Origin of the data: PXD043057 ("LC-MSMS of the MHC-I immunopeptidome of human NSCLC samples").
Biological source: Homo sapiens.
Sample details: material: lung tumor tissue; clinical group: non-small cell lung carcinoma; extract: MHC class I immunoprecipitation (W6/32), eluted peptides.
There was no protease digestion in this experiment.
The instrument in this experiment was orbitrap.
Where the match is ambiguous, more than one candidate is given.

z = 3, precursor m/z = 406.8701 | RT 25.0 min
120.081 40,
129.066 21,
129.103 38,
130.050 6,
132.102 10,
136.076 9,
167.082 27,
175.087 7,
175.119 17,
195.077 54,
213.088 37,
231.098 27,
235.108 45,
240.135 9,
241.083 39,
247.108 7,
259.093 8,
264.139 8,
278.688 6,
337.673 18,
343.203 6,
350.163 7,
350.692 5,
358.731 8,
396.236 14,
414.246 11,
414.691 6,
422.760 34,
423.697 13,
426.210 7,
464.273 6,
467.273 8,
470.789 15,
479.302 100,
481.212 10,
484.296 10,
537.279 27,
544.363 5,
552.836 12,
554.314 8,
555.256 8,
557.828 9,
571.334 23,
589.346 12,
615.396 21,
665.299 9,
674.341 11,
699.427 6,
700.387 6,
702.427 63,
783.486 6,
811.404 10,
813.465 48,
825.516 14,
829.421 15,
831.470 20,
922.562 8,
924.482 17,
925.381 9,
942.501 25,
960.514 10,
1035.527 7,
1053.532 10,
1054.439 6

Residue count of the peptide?
It has 10 residues.

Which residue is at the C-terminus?
The residue is leucine or isoleucine (L/I).

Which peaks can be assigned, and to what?
132.102 y_1 +L | 544.363 y_4 +RQK | 615.396 y_5 +A | 702.427 y_6 +S | 831.470 y_7 +E | 960.514 y_8 +E | 259.093 b_2 +EE | 343.203 y_6-NH3++ | 813.465 y_7-H2O | 942.501 y_8-H2O | 241.083 b_2-H2O | 231.098 a_2

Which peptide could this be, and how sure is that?
EEEESARQKL - very strong

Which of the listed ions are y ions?
y1, y4, y5, y6, y7 and y8.

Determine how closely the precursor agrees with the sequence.
Calculation gives m/z 406.8702, hence an error of -0.3 ppm.